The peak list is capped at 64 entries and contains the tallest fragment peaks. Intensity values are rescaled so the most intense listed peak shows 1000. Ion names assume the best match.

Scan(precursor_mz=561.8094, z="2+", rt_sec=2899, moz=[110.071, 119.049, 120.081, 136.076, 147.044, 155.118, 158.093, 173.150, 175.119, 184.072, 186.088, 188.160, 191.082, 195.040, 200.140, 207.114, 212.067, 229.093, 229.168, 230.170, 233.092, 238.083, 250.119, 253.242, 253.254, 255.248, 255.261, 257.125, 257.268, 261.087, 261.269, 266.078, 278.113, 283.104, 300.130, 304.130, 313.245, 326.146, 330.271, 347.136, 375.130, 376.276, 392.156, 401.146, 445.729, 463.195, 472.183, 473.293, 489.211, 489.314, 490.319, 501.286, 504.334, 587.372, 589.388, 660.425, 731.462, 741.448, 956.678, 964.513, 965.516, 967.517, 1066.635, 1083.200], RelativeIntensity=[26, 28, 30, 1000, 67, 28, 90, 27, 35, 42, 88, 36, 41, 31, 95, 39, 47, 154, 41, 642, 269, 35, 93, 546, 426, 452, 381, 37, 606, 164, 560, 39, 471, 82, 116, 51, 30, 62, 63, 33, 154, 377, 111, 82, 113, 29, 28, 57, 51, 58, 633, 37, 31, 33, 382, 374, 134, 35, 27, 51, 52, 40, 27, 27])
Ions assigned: [(376.28, "y1"), (490.32, "y2"), (589.39, "y3"), (660.43, "y4"), (731.46, "y5"), (278.11, "b2"), (392.16, "b3"), (463.20, "b4"), (473.29, "y2-NH3"), (261.09, "b2-NH3"), (375.13, "b3-NH3"), (250.12, "a2"), (257.13, "int NAA"), (300.13, "int NNA"), (136.08, "Imm-Y"), (230.17, "whole tag")]
Ranked matches:
  YNNAAVNK(+229.16) (confidence 99%)
Formula: C46[13C]4H80N13[15N]O15 | Explained intensity: 48% | Backbone bonds with an ion: 6 of 7 | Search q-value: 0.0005 | Source protein: CHCH domain-containing protein (MGAL_10B006319, A0A8B6CXH7) | Location: 109-116 | Measured neutral mass: 1121.604 Da | Residues whose order the peaks leave open: Y1-N2

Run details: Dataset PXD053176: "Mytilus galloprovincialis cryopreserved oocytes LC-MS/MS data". Derived from Mytilus galloprovincialis. The sample: material: oocytes; multiplexed conditions: seawater control, DMSO 1.5 M, ethylene glycol 1.5 M, each cryoprotectant with flash freezing or monitored slow freezing; fraction: 2. Digested with trypsin. Acquisition was done on LTQ Orbitrap Elite.